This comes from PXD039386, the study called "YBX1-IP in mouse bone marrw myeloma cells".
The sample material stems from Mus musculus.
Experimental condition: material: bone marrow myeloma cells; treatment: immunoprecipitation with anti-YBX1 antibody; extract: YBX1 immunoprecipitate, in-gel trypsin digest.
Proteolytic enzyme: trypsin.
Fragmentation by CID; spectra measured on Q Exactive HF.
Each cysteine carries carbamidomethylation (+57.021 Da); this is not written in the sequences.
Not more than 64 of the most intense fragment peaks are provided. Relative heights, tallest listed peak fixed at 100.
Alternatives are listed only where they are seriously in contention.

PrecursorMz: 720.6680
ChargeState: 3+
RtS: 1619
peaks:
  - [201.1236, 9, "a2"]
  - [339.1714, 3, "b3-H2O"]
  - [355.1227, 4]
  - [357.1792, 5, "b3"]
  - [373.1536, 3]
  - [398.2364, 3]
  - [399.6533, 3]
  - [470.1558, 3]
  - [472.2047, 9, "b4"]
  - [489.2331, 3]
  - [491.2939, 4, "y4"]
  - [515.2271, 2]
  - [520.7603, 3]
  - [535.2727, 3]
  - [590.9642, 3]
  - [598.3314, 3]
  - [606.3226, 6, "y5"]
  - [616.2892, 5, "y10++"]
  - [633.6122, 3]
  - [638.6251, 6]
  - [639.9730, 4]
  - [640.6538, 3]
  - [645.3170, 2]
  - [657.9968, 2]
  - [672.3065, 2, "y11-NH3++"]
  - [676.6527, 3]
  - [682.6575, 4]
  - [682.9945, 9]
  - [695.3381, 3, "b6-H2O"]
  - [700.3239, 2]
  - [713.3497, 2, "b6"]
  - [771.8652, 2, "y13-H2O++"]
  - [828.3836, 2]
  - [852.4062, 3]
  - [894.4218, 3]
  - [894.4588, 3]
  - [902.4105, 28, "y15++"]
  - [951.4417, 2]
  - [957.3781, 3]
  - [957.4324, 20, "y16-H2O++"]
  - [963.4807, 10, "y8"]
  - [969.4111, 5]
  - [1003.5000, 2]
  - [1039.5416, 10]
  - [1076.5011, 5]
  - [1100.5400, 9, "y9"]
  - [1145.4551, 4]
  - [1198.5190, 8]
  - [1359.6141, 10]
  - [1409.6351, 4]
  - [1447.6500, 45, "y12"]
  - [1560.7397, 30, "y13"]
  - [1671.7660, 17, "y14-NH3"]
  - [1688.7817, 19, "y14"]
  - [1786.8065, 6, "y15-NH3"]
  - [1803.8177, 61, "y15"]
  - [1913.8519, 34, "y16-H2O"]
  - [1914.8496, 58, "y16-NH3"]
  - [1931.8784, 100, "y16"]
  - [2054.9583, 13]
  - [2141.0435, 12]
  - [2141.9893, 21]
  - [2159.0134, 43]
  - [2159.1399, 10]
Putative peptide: DLQDQLSEMHDELDSTKR (0.99)
PTMs: none
Chemical formula: C87H142N26O36S
Monoisotopic mass: 2158.9801 Da
Precursor error: +1.0 ppm
Intensity explained: 68%
Bonds covered: 10 of 17
From protein: Cingulin-like protein 1 (Cgnl1, Q6AW69)
Protein positions: 698-715
Measured neutral mass: 2158.982 Da